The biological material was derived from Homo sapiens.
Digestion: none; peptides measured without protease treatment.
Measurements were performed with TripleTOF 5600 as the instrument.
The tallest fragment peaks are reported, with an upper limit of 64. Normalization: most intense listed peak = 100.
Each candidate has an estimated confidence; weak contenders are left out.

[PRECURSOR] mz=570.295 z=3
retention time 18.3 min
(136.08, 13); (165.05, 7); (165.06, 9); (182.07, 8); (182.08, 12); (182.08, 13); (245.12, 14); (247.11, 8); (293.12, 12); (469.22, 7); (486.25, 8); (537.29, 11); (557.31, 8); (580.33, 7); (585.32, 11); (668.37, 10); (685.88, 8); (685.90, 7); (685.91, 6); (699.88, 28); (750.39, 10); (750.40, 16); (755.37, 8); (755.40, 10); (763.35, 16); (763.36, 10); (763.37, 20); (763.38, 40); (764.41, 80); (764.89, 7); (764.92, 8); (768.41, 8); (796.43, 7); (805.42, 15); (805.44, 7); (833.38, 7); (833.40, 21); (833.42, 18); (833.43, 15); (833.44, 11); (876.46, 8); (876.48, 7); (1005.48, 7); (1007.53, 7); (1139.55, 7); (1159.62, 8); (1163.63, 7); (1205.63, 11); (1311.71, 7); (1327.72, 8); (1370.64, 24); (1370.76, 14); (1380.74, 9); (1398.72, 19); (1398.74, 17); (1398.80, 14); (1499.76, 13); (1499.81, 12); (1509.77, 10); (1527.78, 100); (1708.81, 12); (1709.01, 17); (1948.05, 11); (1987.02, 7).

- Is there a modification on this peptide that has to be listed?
  None.

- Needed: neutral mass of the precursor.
  Multiplying (m/z − 1.00728) by 3 gives a neutral mass of 1707.863 Da.

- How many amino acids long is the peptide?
  The peptide has 15 residues.

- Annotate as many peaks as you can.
  y1 +Y 182.08
y7 763.37
y8 +L 876.46
y9 +E 1005.48
y11 +VT 1205.63
b7 833.42
b10 +LGR 1159.62
b10^2 580.33
b12 +PA 1327.72
b13 +A 1398.74
b13^2 699.88
b14 +E 1527.78
b14^2 764.41
y2-H2O 293.12
b4-H2O 486.25
b5-H2O 585.32
b13-H2O 1380.74
b14-H2O 1509.77
b14-H2O^2 755.40
a7 805.42
a13 1370.76
a14 1499.81

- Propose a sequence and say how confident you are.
  EFRAVTELGRPAAEY
Confidence: confident, 99%
Next best: none

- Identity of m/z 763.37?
  The peak at m/z 763.37 is the ion y7, which here means the last 7 residues (GRPAAEY), charge 1+.